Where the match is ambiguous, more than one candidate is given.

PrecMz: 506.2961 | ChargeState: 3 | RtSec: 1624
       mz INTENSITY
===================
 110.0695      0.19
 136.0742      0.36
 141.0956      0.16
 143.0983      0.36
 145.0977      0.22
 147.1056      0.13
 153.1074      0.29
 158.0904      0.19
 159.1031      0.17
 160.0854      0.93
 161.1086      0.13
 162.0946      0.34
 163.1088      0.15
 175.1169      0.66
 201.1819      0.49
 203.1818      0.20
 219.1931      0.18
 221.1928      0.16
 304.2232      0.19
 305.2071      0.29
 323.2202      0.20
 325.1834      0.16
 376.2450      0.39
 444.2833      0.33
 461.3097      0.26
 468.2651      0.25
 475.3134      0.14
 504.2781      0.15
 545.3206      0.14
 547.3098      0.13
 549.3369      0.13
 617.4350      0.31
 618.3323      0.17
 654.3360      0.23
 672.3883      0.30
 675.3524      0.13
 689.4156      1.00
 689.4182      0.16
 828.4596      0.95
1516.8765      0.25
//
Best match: [iTRAQ8plex]-RLDPINLTDR
Certainty: firm
Modified residues: an iTRAQ 8-plex tag on the N-terminus | Molecular formula: C58[13C]7H113N20[15N]O20 | Theoretical neutral mass: 1515.8676 Da | Share of listed intensity explained: 28% | Organism: Mus musculus | Residues whose order the peaks leave open: L2-D3, P4-I5, L7-D9
Ion assignments:
828.4596	y7
175.1169	y1
672.3883	b3-NH3
461.3097	b1
1516.8765	prec
158.0904	y1-NH3
618.3323	y5
325.1834	int. PIN
689.4182	b3
504.2781	y4

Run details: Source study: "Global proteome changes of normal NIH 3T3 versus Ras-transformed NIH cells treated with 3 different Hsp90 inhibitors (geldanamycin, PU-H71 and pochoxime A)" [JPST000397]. Material from Mus musculus was analysed. Experimental condition: material: cultured fibroblast cells; time: 24 h treatment; medium: DMEM with 10% fetal bovine serum; mixed in run: normal NIH-3T3 and Ras-transformed NIH-3T3 cells treated with vehicle (DMSO), geldanamycin, PU-H71 or pochoxime A. Peptides were produced with trypsin as the protease. For these measurements the instrument was TripleTOF 5600.